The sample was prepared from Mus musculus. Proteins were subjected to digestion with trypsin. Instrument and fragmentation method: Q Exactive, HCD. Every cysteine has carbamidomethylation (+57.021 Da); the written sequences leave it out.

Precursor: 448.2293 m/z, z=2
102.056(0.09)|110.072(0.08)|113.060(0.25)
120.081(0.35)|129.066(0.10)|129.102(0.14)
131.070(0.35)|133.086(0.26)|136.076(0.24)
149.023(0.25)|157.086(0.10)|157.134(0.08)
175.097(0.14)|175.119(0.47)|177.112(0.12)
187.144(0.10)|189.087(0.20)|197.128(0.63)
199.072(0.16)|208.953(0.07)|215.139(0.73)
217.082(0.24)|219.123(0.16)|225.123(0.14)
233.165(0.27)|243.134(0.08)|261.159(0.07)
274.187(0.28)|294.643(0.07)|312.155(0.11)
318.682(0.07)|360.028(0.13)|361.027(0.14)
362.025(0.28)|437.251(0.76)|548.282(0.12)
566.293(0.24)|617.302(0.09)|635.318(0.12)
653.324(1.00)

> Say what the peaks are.
y1 +R 175.12, y2 +V 274.19, y3 +Y 437.25, y4 +E 566.29, y5 +S 653.32, b2 +EL 243.13, y4-H2O 548.28, y5-H2O 635.32, b2-H2O 225.12, b3-H2O 312.16, a1 102.06, a2 215.14, internal-SE-CO 189.09, internal-SE-H2O 199.07, internal-SE 217.08, immonium Y 136.08

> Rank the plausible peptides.
ELSEYVR [near certain, 99%]

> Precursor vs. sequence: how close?
Referenced to the computed m/z of 448.2296, the error is -0.7 ppm.

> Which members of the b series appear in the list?
b2.

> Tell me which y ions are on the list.
y1, y2, y3, y4 and y5.

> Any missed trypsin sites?
There are none.